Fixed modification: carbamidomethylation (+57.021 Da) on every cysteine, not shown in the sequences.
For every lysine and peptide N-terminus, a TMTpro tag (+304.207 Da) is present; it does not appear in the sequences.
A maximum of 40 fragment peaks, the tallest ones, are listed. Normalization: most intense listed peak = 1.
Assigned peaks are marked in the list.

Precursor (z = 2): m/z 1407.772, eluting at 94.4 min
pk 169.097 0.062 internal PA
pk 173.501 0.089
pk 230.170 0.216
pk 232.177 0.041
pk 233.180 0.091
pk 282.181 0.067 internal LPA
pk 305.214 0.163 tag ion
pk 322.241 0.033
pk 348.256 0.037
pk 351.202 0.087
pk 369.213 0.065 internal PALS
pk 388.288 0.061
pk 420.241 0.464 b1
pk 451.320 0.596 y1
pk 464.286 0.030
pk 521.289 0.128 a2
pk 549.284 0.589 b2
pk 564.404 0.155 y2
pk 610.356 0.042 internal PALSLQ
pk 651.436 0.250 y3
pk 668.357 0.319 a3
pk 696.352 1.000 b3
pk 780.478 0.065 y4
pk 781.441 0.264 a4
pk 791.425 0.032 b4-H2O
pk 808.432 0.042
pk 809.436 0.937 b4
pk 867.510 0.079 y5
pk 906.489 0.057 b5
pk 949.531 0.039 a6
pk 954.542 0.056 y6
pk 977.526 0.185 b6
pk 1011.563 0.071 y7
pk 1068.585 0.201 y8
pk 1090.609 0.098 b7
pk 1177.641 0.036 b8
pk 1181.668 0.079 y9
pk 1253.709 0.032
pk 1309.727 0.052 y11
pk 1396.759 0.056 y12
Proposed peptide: DEFLPALSLQSGALGGSSESLK
Est. probability: 0.99
Elemental formula: C112[13C]14H206N26[15N]4O41
Calculated mass: 2813.5308 Da
Explained intensity: 89%
Bonds covered: 19 of 21
Order taken from the database: L9-Q10, G12-A13

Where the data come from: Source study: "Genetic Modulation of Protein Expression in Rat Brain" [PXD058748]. Taxonomy: Rattus norvegicus. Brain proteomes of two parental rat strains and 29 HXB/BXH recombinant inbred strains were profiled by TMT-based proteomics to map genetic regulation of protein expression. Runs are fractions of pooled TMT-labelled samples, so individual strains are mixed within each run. Enzymatic digestion was performed using trypsin. Measured on Orbitrap Fusion (HCD).